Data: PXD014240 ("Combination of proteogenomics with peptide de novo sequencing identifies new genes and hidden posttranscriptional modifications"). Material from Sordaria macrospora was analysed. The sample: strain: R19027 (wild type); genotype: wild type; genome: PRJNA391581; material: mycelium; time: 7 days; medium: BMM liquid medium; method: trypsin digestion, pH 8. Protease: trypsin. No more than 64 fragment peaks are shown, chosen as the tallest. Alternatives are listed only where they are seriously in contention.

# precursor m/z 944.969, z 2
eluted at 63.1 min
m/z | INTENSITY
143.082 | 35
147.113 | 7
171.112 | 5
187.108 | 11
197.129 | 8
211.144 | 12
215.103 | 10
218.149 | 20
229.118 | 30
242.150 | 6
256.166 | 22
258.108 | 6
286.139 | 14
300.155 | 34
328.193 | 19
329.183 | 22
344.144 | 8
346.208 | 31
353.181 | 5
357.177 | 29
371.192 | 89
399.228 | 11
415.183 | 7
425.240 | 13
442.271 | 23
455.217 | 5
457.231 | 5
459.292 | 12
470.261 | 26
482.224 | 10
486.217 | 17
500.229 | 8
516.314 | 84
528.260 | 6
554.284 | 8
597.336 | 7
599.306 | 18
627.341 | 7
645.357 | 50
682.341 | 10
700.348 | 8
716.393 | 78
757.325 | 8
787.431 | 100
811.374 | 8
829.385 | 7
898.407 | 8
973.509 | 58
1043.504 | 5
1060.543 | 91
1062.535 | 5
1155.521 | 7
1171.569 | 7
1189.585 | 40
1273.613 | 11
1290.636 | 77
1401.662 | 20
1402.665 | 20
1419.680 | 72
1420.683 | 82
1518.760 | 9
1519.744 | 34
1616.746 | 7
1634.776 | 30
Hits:
1. AALDVETESWAAEGLQAK (confident)
Modifications: none
Formula: C82H129N21O30
Monoisotopic mass: 1887.9214 Da
Explained intensity: 82%
Source protein: UBC core domain-containing protein (SMACR_04345, A0A8S9A0L8)
Taxon: Sordaria macrospora
Measured neutral mass: 1887.923 Da
Order not fixed by the main ion series: none
Fragment assignments:
  787.431 y8
  1060.543 y10
  371.192 b4
  516.314 y5
  1420.683 y13+i
  716.393 y7
  1290.636 y12
  1419.680 y13
  973.509 y9
  645.357 y6
  1189.585 y11
  143.082 b2
  300.155 int. ALD
  346.208 y3
  229.118 int. LD
  470.261 b5
  442.271 y4-17
  329.183 y3-17
  256.166 b3
  1402.665 y13-18+i
  218.149 y2
  1401.662 y13-18
  599.306 b6
  459.292 y4
  187.108 int. DV-28
  1273.613 y12-17
  215.103 int. DV
  682.341 b7-18
  344.144 int. DVE
  898.407 b9-18
  700.348 b7
  147.113 y1
  1616.746 y15-17
  627.341 y6-18
  1155.521 b11-18
  1171.569 y11-18
  242.150 int. LQ
  258.108 int. AEG
  353.181 b4-18
  457.231 int. LDVE
  171.112 int. GL